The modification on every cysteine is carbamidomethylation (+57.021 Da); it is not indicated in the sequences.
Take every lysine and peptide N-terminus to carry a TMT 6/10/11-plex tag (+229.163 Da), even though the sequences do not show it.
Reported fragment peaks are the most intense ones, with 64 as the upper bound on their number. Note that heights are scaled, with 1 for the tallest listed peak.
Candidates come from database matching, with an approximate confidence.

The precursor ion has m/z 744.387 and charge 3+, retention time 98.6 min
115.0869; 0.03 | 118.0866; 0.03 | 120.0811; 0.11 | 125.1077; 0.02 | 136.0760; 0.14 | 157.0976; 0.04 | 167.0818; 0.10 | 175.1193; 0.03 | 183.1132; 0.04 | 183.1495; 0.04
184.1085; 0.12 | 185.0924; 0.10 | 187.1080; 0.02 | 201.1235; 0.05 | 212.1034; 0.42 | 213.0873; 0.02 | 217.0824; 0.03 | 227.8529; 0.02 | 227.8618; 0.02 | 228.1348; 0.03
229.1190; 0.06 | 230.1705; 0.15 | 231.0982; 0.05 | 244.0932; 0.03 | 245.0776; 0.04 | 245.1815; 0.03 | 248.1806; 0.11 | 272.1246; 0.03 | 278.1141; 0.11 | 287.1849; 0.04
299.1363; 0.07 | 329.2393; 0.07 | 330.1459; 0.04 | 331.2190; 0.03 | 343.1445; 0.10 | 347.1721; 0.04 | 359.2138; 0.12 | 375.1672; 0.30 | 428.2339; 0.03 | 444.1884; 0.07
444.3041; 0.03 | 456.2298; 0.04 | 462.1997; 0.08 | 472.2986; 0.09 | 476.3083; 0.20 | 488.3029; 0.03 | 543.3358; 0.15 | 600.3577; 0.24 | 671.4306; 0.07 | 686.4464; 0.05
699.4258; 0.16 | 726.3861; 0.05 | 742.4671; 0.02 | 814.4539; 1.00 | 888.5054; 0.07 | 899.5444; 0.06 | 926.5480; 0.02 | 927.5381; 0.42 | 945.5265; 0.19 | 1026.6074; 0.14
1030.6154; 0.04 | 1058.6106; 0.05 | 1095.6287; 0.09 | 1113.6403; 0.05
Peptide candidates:
1. VFPISDGIPNMLLNEDEV | 0.90
Molecular formula: C97[13C]4H160N21[15N]O32S | Calculated mass: 2230.1394 Da | Matched intensity: 16% | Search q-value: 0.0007 | Source protein: Multifunctional methyltransferase subunit TRM112-like protein (Trmt112, Q9VP65) | Taxon: Drosophila melanogaster | Order not fixed by the main ion series: P3-I4, S5-D6, P9-E17
Ion assignments: 118.0866 (y1), 329.2393 (b1), 476.3083 (b2), 686.4464 (b4), 888.5054 (b6), 945.5265 (b7), 1058.6106 (b8), 229.1190 (y2-18), 1030.6154 (a8), 120.0811 (immonium F), 230.1705 (tag ion)

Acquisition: Organism(s): Drosophila melanogaster. iPOND (isolation of proteins on nascent DNA) coupled to TMT quantitative proteomics was used to identify replication fork-associated proteins in post-MZT Drosophila embryos and cultured S2 cells. EdU pulse-labelled samples were compared with thymidine chase controls across biological replicates multiplexed in one TMT experiment per system. Sample conditions: extract: iPOND streptavidin pull-down of EdU-labelled nascent chromatin; multiplexed conditions: EdU pulse and thymidine chase replicates. Protease used: trypsin. Which fragmentation method? HCD.